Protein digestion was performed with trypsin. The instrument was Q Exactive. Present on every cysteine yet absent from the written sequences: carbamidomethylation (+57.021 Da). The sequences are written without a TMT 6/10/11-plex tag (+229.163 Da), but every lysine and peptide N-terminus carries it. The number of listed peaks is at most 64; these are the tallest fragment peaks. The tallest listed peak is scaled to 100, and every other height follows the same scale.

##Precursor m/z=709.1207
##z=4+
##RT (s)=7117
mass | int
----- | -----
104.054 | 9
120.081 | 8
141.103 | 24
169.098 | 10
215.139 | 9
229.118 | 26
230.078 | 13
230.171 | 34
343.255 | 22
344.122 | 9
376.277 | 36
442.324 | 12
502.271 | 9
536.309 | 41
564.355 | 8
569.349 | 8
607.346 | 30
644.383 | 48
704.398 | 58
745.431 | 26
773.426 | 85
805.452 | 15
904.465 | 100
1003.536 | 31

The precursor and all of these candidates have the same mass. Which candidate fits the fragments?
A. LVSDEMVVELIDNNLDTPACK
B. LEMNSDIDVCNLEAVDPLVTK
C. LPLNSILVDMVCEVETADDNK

Option A, LVSDEMVVELIDNNLDTPACK. Matched b and y ions: 11 for A, 2 for B and 2 for C.

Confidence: 99%
Peak identities:
  104.054 immonium M
  141.103 internal PA-CO
  169.098 internal PA
  229.118 internal VE
  230.078 internal DN
  230.171 cleaved tag
  343.255 b1
  344.122 internal DNN
  376.277 y1
  442.324 b2
  536.309 y2
  607.346 y3
  644.383 b4
  704.398 y4
  745.431 a5
  773.426 b5
  805.452 y5
  904.465 b6
  1003.536 b7